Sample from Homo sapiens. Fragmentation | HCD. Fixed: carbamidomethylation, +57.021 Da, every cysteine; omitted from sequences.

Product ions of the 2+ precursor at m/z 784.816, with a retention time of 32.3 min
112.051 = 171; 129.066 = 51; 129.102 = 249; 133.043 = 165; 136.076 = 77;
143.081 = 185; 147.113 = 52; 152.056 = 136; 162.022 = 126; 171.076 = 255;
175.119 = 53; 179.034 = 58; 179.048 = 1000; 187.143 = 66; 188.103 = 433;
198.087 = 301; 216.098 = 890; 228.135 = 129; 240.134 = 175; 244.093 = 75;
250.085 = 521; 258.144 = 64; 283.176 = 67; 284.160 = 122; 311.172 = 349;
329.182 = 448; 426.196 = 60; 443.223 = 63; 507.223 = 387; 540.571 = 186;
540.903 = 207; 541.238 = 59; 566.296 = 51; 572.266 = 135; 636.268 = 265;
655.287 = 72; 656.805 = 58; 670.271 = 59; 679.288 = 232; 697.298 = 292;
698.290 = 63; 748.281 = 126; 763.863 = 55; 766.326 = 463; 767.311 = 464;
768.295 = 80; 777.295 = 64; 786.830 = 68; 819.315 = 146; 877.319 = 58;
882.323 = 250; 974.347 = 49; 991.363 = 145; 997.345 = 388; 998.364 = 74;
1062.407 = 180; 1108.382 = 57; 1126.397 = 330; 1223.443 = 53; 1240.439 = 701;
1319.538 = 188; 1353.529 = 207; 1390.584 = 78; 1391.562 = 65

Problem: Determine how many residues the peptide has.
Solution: Length: 13 residues.

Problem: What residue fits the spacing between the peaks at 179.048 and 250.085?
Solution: The residue mass of alanine (A) is 71.037, which matches the gap of 71.037.

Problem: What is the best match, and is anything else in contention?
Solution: NTLNEDDMEKEAC
Match probability: 0.99

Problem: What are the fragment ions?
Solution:
133.043  imm. C(cam)
179.048  y1+
188.103  a2+
198.087  b2-H2O+
216.098  b2+
228.135  int LN
240.134  int EK-H2O
244.093  int NE
250.085  y2+
258.144  int EK
311.172  b3-H2O+
329.182  b3+
426.196  b4-NH3+
443.223  b4+
507.223  y4+
572.266  b5+
636.268  y5+
670.271  b6-NH3+
767.311  y6+
882.323  y7+
997.345  y8+
1062.407  b9+
1108.382  y9-H2O+
1126.397  y9+
1240.439  y10+
1319.538  b11+
1353.529  y11+
1390.584  b12+